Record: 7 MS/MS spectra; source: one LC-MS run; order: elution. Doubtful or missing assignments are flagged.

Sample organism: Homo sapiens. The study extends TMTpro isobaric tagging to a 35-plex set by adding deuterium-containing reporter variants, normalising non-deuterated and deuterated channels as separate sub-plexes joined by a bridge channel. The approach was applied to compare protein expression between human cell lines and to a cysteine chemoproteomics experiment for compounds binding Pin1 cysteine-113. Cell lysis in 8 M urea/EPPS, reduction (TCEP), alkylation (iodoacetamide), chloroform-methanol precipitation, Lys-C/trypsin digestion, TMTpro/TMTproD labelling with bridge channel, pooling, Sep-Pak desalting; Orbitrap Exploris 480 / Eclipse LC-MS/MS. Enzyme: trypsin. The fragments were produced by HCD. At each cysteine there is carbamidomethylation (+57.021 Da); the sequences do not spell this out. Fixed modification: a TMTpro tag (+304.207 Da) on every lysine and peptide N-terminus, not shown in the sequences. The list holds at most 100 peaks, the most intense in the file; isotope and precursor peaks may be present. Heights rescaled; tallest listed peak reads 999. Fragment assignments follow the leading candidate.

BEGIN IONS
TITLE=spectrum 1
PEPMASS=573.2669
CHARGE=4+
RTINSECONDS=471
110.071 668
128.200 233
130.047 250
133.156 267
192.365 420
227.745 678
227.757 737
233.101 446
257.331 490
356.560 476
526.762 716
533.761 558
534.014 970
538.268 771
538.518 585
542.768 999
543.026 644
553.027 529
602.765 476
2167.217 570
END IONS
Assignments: no assignments
Suggested sequence: not identified

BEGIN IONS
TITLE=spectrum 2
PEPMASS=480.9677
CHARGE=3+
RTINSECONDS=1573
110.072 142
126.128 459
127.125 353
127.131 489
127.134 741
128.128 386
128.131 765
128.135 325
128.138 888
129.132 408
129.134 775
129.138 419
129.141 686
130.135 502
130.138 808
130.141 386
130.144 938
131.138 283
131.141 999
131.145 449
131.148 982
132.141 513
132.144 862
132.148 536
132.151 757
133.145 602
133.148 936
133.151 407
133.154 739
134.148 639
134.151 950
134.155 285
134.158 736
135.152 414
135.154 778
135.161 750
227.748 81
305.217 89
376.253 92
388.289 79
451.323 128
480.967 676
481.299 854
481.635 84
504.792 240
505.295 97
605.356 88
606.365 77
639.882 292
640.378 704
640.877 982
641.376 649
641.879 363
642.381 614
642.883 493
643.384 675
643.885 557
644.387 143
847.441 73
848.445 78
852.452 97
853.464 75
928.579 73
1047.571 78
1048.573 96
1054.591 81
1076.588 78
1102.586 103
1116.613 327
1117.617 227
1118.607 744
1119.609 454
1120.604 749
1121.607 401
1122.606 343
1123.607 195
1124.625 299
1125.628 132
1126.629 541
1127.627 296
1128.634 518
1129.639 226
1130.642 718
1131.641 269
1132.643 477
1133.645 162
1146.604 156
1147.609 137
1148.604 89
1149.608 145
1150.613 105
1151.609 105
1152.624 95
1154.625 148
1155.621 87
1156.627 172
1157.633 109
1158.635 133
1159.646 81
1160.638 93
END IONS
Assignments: no assignments
Suggested sequence: not identified

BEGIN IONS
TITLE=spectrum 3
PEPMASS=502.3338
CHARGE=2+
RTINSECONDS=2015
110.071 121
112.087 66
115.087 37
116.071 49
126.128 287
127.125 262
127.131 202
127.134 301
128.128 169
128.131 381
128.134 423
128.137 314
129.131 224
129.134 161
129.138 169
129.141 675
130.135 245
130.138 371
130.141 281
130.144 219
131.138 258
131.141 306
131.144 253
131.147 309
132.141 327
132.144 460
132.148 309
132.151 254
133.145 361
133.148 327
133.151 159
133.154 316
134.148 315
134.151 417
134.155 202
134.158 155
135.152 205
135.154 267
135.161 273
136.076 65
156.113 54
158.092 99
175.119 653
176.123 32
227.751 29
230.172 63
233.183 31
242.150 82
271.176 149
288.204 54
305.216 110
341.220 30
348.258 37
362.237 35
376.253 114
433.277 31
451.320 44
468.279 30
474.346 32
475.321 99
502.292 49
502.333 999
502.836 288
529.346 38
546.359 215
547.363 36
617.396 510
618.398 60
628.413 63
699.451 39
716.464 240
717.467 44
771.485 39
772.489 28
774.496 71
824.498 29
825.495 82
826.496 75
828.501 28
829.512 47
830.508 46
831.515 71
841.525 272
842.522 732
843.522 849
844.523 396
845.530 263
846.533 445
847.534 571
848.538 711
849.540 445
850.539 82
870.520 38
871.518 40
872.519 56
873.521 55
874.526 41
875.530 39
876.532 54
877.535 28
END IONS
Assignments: no assignments
Suggested sequence: unidentified

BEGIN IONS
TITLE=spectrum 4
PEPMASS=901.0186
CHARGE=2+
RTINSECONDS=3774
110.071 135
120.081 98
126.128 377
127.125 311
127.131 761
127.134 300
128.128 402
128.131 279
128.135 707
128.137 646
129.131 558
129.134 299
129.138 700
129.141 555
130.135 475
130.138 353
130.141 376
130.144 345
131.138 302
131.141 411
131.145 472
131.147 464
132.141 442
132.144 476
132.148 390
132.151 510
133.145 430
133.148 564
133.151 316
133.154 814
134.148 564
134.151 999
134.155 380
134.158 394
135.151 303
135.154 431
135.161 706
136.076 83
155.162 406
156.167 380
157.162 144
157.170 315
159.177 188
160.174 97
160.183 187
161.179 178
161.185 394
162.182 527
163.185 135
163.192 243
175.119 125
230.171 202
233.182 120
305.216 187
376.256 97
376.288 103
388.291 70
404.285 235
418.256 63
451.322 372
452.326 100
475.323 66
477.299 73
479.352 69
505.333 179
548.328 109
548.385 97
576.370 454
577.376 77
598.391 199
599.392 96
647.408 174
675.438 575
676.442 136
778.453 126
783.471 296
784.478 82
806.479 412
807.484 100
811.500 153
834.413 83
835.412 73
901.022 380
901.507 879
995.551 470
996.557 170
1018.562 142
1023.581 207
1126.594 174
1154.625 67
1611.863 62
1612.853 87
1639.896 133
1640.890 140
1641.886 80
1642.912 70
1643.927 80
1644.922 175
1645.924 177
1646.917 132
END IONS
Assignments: no assignments
Suggested sequence: no reliable match

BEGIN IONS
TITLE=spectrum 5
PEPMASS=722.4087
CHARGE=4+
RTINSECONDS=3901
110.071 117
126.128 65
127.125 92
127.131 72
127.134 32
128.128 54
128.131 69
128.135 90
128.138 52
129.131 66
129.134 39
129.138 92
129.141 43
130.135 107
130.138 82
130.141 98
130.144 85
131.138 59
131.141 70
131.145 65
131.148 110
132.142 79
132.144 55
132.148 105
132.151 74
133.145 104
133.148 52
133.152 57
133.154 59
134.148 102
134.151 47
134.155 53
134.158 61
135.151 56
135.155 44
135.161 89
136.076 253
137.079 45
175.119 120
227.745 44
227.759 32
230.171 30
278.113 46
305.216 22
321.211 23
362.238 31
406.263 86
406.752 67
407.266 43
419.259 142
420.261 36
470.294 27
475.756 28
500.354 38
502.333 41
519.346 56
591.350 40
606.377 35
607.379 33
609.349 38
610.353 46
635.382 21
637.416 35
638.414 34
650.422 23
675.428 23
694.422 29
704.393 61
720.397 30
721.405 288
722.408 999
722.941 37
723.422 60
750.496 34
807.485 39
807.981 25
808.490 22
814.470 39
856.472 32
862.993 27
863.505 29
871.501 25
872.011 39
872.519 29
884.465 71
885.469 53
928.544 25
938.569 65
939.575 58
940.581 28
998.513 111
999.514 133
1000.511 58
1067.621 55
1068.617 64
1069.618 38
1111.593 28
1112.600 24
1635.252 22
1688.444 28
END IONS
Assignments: no assignments
Suggested sequence: not identified

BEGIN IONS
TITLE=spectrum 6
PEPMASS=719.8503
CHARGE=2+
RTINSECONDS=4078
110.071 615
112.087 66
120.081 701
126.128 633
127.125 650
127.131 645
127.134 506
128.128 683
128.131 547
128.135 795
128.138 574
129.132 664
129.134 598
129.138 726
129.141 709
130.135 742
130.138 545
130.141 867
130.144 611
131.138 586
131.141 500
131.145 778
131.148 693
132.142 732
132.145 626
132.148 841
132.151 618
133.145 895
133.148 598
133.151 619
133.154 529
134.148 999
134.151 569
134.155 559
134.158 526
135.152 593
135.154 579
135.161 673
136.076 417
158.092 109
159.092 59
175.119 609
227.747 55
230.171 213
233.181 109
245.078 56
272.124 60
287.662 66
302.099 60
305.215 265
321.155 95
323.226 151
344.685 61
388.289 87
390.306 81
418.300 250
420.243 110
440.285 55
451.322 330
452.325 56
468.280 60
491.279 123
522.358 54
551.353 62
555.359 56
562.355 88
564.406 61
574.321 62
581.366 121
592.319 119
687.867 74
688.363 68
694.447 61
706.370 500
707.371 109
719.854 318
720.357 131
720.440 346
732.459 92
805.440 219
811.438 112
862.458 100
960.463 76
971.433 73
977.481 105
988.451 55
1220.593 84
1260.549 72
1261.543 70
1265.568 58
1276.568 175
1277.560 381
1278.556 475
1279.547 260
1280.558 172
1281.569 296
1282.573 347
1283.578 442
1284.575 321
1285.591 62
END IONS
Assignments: no assignments
Suggested sequence: none found

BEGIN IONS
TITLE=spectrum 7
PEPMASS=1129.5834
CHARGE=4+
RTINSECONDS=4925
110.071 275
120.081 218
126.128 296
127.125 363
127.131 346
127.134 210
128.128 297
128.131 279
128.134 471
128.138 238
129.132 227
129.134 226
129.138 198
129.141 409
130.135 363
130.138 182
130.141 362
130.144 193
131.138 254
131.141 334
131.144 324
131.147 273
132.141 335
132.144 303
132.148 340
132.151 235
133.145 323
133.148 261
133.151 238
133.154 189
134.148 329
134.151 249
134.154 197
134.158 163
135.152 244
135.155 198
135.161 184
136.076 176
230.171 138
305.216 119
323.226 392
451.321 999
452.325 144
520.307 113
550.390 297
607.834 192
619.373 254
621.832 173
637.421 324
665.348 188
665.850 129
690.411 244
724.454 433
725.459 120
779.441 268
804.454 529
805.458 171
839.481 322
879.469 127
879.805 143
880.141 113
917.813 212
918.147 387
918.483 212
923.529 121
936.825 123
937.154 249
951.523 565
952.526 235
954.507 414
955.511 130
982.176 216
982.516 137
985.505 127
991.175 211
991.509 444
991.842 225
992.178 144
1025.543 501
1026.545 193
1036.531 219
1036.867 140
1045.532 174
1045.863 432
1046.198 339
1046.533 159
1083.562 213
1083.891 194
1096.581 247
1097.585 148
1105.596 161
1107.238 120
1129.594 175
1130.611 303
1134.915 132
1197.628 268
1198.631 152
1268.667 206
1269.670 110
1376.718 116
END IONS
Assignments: no assignments
Suggested sequence: not identified